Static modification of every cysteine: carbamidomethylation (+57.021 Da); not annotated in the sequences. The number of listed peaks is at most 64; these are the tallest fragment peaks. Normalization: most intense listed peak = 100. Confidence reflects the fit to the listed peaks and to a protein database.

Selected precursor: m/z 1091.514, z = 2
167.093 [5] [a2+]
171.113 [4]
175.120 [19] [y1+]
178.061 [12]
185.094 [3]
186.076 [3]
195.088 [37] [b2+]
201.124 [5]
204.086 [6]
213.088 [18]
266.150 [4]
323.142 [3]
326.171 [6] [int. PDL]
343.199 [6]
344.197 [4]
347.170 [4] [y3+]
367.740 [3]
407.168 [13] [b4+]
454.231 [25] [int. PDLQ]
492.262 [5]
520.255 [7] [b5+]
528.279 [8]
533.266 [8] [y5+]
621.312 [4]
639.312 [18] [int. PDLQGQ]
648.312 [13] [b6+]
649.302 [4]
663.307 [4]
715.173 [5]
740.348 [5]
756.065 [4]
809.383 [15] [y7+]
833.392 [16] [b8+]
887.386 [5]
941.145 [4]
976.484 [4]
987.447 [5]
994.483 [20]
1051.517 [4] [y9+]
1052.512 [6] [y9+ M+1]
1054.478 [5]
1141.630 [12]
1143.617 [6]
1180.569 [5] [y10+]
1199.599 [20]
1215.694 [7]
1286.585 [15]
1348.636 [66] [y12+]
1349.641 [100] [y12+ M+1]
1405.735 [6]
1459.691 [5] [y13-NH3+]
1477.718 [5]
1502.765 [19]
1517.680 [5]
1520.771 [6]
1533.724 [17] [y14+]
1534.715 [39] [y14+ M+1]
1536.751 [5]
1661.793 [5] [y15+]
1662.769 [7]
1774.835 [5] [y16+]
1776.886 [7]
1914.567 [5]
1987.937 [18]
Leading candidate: GHPDLQGQPAEEIFESVGDR selected as M+1
Estimated probability: 85%
Next best: none close
Intensity explained: 60% | Bonds covered: 11 of 19 | Species: Homo sapiens | Observed mass: 2181.013 Da (M+1 peak)

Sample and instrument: The sample analysed here came from Homo sapiens. Sample conditions: material: colon mucosa biopsy (sigmoid); clinical group: ulcerative colitis (non-inflamed tissue); method: nanoLC C18, Q Exactive Plus, positive DDA, label-free. Protein cleavage by trypsin. Precursors were fragmented using HCD.